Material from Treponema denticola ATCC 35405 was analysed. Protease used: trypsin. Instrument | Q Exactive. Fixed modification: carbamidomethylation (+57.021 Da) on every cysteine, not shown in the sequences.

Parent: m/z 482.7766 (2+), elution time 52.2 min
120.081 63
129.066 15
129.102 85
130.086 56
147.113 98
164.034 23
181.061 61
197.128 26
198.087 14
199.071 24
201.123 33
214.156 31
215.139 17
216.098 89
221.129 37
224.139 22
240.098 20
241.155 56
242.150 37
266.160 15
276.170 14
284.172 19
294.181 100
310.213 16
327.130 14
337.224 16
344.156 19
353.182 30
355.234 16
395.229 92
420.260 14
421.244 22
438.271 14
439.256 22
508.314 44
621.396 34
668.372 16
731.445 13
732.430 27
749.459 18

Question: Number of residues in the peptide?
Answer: Its length is 8 residues.

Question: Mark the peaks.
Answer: immonium F at 120.08 | y1-H2O at 129.10 | y1-NH3 at 130.09 | y1 at 147.11 | int. LT-H2O at 197.13 | b2-H2O at 198.09 | b2-NH3 at 199.07 | int. QL-CO at 214.16 | int. LT at 215.14 | b2 at 216.10 | int. QL at 242.15 | y2-H2O at 276.17 | y2 at 294.18 | b3-NH3 at 327.13 | b3 at 344.16 | int. QLL at 355.23 | y3 at 395.23 | y7++ at 439.26 | y4 at 508.31 | y5 at 621.40 | y6-H2O at 731.45 | y6-NH3 at 732.43 | y6 at 749.46

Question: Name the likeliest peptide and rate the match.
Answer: SQQLLTFK - near certain, 99%

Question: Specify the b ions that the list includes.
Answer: b2 and b3.

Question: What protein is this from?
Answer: Cyclic nucleotide-binding protein (TDE_0102, Q73RI6), residues 310 to 317.

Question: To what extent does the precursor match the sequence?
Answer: The m/z should be 482.7767 in theory, so the error is -0.3 ppm.

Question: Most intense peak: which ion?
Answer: Ion y2 is the peak at m/z 294.181: the last 2 residues (FK), charge 1+.